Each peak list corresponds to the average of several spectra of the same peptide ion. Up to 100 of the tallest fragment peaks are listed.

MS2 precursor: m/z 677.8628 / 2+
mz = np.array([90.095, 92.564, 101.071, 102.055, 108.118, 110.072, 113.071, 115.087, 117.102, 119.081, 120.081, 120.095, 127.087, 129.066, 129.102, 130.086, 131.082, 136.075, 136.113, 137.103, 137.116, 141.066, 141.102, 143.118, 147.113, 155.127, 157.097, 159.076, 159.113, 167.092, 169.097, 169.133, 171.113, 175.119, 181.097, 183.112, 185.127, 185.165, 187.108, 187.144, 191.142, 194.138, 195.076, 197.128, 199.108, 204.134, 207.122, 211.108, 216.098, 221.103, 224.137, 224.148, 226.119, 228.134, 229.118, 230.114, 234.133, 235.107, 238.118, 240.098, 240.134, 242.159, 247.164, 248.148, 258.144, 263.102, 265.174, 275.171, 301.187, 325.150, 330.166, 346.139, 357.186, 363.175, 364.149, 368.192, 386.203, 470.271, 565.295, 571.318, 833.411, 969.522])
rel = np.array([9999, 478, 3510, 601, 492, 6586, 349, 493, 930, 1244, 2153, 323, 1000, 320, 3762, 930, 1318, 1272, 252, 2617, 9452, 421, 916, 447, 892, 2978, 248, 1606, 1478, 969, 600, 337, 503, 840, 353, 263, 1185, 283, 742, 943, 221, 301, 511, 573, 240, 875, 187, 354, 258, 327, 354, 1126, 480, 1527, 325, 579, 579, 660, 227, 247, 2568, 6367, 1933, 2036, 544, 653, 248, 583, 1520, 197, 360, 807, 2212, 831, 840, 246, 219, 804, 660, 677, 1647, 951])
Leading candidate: ASVQK[+8.0142]DFTIDSK[+8.0142], probability 0.99
Modifications: a heavy SILAC label on K5 and a heavy SILAC label on K12
Calculated monoisotopic mass: 1353.7111 Da
Cleavages seen: 9 of 11
Stretches of unproven order: A1-S2, D6-F7
Identified fragments: imm Q at 101.071 | imm F at 120.081 | a2 at 131.082 | y1-H2O at 137.116 | b2-H2O at 141.066 | y1 at 155.127 | b2 at 159.076 | y2-H2O at 224.148 | b3-H2O at 240.134 | y2 at 242.159 | b3 at 258.144 | internal TID at 330.166 | internal DFT-H2O at 346.139 | y3 at 357.186 | internal DFT at 364.149 | b4-H2O at 368.192 | b4 at 386.203 | y4 at 470.271 | y5 at 571.318 | y7 at 833.411 | y8 at 969.522

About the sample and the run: The origin of the sample is Escherichia coli. Precursors were fragmented using HCD.